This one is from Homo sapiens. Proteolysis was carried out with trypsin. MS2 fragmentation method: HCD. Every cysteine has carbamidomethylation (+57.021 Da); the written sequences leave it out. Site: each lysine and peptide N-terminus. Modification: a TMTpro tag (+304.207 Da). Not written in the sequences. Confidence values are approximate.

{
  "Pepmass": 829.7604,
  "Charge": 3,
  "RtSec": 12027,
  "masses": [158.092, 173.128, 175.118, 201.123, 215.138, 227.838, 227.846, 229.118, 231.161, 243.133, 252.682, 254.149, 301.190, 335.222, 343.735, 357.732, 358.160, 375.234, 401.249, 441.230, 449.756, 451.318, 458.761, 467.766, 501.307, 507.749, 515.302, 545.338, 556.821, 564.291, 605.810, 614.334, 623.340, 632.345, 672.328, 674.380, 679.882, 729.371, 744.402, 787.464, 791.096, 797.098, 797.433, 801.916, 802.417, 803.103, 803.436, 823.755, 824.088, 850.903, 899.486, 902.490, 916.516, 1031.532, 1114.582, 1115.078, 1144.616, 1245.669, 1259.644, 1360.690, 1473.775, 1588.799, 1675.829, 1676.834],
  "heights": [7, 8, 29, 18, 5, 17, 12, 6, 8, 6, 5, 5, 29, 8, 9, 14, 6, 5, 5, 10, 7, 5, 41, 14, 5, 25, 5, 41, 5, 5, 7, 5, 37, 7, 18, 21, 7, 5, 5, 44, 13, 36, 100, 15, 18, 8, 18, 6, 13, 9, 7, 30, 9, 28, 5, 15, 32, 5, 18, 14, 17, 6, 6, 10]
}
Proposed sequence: RAS(ph)LSDLTDLEDIEGLTVR - 0.99
Error: +0.1 ppm
Share of listed intensity explained: 82%
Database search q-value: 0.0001
Measured neutral mass: 2486.259 Da
Order taken from the database: A2-L4, G15-L16, T17-V18
Peak labels:
| m/z | ion |
|---|---|
| 175.118 | y1 |
| 375.234 | y3 |
| 545.338 | y5 |
| 674.380 | y6 |
| 787.464 | y7 |
| 902.490 | y8 |
| 1031.532 | y9 |
| 1144.616 | y10 |
| 1259.644 | y11 |
| 1360.690 | y12 |
| 1473.775 | y13 |
| 1588.799 | y14 |
| 1675.829 | y15 |
| 231.161 | b1^2+ |
| 507.749 | b6^2+ |
| 564.291 | b7^2+ |
| 672.328 | b9^2+ |
| 850.903 | b12^2+ |
| 158.092 | y1-17 |
| 301.190 | b3-98^2+ |
| 357.732 | b4-98^2+ |
| 401.249 | b5-98^2+ |
| 441.230 | b5-18^2+ |
| 916.516 | b6-98 |
| 458.761 | b6-98^2+ |
| 515.302 | b7-98^2+ |
| 605.810 | b8-18^2+ |
| 1245.669 | b9-98 |
| 623.340 | b9-98^2+ |
| 679.882 | b10-98^2+ |
| 744.402 | b11-98^2+ |
| 801.916 | b12-98^2+ |
| 797.098 | parent-98^3+ |
| 823.755 | parent-18^3+ |
| 824.088 | parent-17^3+ |
| 173.128 | internal LS-28 |
| 201.123 | internal LS |
| 215.138 | internal LT |
| 229.118 | internal DL |
| 243.133 | internal LE |
| 358.160 | internal DLE |
| 797.433 | parent-98^3+ M+1 |
| 802.417 | b12-98^2+ M+1 |
| 1676.834 | y15 M+1 |